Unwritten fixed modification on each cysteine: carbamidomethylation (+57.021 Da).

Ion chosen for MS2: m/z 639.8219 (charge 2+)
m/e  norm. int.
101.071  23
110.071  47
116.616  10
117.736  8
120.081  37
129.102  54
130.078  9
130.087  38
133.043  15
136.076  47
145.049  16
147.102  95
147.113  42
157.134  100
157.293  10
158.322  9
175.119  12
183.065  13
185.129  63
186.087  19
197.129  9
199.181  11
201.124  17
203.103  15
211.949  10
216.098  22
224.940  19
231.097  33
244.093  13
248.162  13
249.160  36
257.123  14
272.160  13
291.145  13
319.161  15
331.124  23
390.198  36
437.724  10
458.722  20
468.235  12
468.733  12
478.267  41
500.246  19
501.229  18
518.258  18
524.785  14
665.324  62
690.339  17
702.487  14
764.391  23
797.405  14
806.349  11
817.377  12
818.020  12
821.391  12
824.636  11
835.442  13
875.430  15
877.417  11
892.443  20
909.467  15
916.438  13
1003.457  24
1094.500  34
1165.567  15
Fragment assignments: 147.113 -> y1 +K, 319.161 -> y3 +GD, 390.198 -> y4 +A, 518.258 -> y5 +Q, 665.324 -> y6 +F, 764.391 -> y7 +V, 892.443 -> y8 +Q, 1094.500 -> y10 +SD, 1165.567 -> y11 +A, 185.129 -> b2 +LA, 272.160 -> b3 +S, 129.102 -> y1-18, 130.087 -> y1-17, 500.246 -> y5-18, 501.229 -> y5-17, 875.430 -> y8-17, 437.724 -> y8-18^2, 157.134 -> a2, 244.093 -> internal AGD, 257.123 -> internal QAG, 331.124 -> internal SDQ, 101.071 -> Q immonium, 120.081 -> F immonium
Assignment: LASDQVFQAGDK (firm)
Modifications: none; Chemical formula: C55H87N15O20; Calculated mass: 1277.6252 Da; Mass error: +3.2 ppm; Bond coverage: 10 of 11; Precursor neutral mass: 1277.629 Da; Termini: one end was not made by the enzyme; Order not fixed by the main ion series: G10-D11

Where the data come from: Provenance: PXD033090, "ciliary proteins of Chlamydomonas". The biological source of the sample is Chlamydomonas reinhardtii. Recorded for this sample: strain: 21gr (CC-1690, mt+); genotype: wild type; material: cilia. enzyme=trypsin. MS instrument: Q Exactive HF | fragmentation: HCD.